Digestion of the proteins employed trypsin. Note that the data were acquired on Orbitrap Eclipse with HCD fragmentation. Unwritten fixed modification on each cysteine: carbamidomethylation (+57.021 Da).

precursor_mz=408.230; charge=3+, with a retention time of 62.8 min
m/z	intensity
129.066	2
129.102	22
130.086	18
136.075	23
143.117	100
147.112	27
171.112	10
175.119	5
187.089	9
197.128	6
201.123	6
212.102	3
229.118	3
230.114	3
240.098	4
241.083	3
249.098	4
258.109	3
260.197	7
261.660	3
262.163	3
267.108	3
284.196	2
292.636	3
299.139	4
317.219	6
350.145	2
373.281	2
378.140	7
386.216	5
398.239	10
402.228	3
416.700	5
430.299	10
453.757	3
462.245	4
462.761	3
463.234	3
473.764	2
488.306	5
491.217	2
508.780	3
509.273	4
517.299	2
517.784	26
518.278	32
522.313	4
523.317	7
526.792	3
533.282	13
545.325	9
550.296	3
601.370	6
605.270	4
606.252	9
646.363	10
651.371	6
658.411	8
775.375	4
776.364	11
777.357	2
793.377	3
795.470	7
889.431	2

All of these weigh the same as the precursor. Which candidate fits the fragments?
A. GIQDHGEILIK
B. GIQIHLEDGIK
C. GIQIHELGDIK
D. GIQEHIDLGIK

D

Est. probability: 99%
What each peak is: {"y1": 147.112, "y2": 260.197, "y3": 317.219, "y4": 430.299, "y5": 545.325, "y6": 658.411, "y7": 795.470, "y7++": 398.239, "y8++": 462.761, "y9++": 526.792, "b2": 171.112, "b7": 793.377, "y1-H2O": 129.102, "y1-NH3": 130.086, "y8-H2O++": 453.757, "y9-H2O++": 517.784, "y9-NH3++": 518.278, "b7-H2O": 775.375, "b7-NH3": 776.364, "b8-NH3": 889.431, "a2": 143.117, "p-H2O+++": 402.228, "int ID-CO": 201.123, "int ID": 229.118, "int QE-CO": 230.114, "int QE-H2O": 240.098, "int EH-H2O": 249.098, "int QE": 258.109, "int EH": 267.108, "int LGI": 284.196}